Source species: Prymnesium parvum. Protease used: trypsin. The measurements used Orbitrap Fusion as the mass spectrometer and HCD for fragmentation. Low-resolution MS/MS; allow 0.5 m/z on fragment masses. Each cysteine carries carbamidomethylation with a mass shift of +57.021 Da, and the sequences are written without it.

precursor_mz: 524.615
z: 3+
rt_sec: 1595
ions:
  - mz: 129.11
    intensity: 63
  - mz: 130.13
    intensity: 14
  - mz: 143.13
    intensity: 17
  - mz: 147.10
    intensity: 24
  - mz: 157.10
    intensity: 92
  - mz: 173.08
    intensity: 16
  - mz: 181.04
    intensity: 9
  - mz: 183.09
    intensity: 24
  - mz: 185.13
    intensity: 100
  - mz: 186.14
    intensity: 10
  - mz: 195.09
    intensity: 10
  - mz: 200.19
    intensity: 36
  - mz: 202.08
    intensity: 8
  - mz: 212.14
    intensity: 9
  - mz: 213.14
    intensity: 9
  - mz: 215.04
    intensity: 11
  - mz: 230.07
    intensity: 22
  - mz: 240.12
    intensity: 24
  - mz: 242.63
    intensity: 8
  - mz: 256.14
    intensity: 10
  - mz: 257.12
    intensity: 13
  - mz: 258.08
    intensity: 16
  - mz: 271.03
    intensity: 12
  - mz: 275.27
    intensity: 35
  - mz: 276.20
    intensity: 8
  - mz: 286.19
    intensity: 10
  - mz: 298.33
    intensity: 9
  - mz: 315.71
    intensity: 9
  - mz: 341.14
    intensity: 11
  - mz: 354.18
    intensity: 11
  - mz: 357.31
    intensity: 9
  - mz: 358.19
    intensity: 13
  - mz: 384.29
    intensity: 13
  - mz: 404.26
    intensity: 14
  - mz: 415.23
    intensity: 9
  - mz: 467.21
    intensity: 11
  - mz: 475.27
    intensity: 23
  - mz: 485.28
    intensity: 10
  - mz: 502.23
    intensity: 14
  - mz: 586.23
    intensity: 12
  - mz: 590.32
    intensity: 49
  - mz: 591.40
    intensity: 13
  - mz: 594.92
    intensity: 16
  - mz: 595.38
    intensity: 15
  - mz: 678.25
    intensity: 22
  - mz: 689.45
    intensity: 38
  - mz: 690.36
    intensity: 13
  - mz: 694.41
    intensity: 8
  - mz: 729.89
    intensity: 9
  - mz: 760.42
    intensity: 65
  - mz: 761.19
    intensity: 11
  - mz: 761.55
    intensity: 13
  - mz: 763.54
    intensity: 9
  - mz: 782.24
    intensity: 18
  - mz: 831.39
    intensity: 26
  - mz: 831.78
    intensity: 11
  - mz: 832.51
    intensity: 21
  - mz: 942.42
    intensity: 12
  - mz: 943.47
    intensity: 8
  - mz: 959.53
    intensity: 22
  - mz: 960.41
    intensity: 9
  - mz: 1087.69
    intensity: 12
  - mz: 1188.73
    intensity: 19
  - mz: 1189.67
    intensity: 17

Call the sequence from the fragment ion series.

The 3+ precursor ion, m/z 524.615, has neutral mass 1570.823 Da.

Start at 19.018 (water plus a proton) and follow the y series from the C-terminus:
y1 147.10: +128.08 = K/Q
y2 275.27: +128.17 = K/Q
y3 404.26: +128.99 = E
y4 475.27: +71.01 = A
y5 590.32: +115.05 = D
y6 689.45: +99.13 = V
y7 760.42: +70.97 = A
y8 831.39: +70.97 = A
y9 959.53: +128.14 = K/Q
y10 1087.69: +128.16 = K/Q
y11 1188.73: +101.04 = T
From the final y ion to the whole peptide (MH+): 383.10 = an unread stretch

b series read N-terminus first; origin at a proton (1.007):
b2 185.13: +184.12 = a mass that would fit A + L/I, or P + S
b3 256.14: +71.01 = A
b4 384.29: +128.15 = K/Q
b5 485.28: +100.99 = T

So far the sequence reads {184.12}A(K/Q)T(K/Q)(K/Q)AAVDAE(K/Q)(K/Q), with masses in place of the unread parts.

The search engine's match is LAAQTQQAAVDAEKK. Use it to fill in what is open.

The gap of 184.12 is LA, calculated 184.121.
Peptide mass: 1570.831 Da (calculated).

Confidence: 99%
Peak annotations:
129.11  y1-H2O+
147.10  y1+
157.10  a2+
185.13  b2+
256.14  b3+
275.27  y2+
384.29  b4+
404.26  y3+
475.27  y4+
485.28  b5+
590.32  y5+
591.40  y5+ M+1
594.92  y11++
689.45  y6+
690.36  y6+ M+1
694.41  y13++
729.89  y14++
760.42  y7+
831.39  y8+
959.53  y9+
960.41  y9+ M+1
1087.69  y10+
1188.73  y11+
1189.67  y11+ M+1